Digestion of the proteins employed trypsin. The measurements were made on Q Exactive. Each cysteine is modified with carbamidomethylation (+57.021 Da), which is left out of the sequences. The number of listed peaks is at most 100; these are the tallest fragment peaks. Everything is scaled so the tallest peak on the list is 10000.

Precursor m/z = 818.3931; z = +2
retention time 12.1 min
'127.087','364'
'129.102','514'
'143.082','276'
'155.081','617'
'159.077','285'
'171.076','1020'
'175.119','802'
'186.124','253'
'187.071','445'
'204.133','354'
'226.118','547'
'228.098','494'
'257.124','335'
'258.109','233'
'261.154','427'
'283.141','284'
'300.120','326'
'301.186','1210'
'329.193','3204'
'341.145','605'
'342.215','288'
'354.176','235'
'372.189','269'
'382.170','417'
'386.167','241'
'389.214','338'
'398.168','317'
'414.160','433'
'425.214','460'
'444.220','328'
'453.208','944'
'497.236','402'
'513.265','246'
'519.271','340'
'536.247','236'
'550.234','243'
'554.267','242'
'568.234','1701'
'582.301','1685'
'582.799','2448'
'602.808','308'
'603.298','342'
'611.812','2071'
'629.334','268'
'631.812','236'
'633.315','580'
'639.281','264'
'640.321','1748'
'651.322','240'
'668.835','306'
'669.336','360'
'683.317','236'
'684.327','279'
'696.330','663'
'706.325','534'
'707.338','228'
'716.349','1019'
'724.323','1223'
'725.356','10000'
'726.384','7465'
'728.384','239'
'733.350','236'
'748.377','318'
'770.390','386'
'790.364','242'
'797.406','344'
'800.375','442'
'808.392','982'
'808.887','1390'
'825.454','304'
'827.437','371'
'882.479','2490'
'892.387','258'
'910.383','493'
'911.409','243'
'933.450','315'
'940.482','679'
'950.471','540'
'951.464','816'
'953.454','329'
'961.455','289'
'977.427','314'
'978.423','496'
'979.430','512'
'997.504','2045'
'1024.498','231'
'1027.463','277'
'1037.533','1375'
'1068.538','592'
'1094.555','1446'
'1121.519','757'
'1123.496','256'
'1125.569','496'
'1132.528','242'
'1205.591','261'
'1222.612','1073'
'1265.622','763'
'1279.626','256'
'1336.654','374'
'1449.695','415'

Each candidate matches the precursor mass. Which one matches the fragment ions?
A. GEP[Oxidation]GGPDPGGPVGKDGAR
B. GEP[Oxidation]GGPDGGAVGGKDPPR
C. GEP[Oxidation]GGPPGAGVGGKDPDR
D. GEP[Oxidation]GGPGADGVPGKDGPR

Candidate D. Matched b and y ions per candidate: 13 for A, 16 for B, 13 for C and 24 for D.

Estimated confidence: 90%
Assignments: {"725.356": "y16(2+)", "726.384": "y7", "329.193": "y3", "882.479": "y9", "611.812": "y13(2+)", "997.504": "y10", "640.321": "y14(2+)", "568.234": "b7", "1222.612": "y13", "171.076": "int. P[Oxidation]G", "716.349": "y16-18(2+)", "453.208": "int. P[Oxidation]GGPGA", "175.119": "y1", "155.081": "int. GP", "341.145": "int. PGAD", "1068.538": "y11", "226.118": "int. PGA", "1125.569": "y12", "228.098": "int. P[Oxidation]GG", "910.383": "b11", "187.071": "b2", "414.160": "b5", "382.170": "int. P[Oxidation]GGPG", "1449.695": "y16", "497.236": "int. PGADGV", "1336.654": "y15", "127.087": "int. GP-28", "669.336": "y15(2+) M+1", "603.298": "y13-17(2+)", "444.220": "y4", "300.120": "b3", "398.168": "int. PGADG", "602.808": "y13-18(2+)", "668.835": "y15(2+)", "825.454": "y8", "159.077": "a2", "283.141": "int. GPGA", "143.082": "int. P[Oxidation]G-28", "629.334": "y6", "639.281": "b8", "1205.591": "y13-17", "892.387": "b11-18", "1279.626": "y14", "186.124": "int. GK", "386.167": "a5", "631.812": "y14-17(2+)"}